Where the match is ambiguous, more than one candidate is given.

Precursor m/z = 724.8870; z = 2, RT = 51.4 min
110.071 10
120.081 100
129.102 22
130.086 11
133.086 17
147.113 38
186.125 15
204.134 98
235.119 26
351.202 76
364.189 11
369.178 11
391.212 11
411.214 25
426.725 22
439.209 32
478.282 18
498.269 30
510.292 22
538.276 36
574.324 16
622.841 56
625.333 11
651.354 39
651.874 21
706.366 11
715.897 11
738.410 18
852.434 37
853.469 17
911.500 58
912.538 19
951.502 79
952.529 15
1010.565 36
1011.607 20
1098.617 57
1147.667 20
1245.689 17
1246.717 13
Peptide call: FGPHVSLNVFFGK [99%]
PTMs: none
Explained intensity: 70%
Bonds covered: 9 of 12
Protein match: Cell surface hyaluronidase CEMIP2 (CEMIP2, Q9UHN6)
Position in protein: 920-932
Order not shown by the fragments: P3-H4, S6-N8
Labelled peaks: 110.071 imm. H, 120.081 imm. F, 129.102 y1-H2O, 130.086 y1-NH3, 147.113 y1, 186.125 y2-H2O, 204.134 y2, 235.119 int PH, 351.202 y3, 411.214 a4, 426.725 b8²⁺, 439.209 b4, 498.269 y4, 538.276 b5, 622.841 y11²⁺, 651.354 y12²⁺, 852.434 b8, 911.500 y8, 951.502 b9, 1010.565 y9

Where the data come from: This one is from Homo sapiens. Digest: trypsin. Fragmentation method: HCD.